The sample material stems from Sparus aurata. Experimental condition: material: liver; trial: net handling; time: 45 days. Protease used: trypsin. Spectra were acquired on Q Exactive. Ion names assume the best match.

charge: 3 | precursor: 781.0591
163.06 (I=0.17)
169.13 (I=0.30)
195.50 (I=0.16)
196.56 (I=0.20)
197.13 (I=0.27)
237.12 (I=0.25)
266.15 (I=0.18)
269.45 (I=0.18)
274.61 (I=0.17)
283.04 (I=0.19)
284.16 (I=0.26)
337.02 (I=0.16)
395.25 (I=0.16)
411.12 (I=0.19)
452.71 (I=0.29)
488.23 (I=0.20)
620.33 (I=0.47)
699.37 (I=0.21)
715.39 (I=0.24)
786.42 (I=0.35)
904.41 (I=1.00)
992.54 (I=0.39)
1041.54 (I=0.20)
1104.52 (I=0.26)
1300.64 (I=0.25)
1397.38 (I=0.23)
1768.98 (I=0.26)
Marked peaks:
mz,ion
904.41,y8
452.71,y8(2+)
1104.52,y10
1300.64,y12
1041.54,b10
237.12,a2
266.15,internal PVS-H2O
284.16,internal PVS
Peptide: YTALSGSYVVPVSIPEAAEEMK
Conf.: low, 60%
Measured neutral mass: 2340.155 Da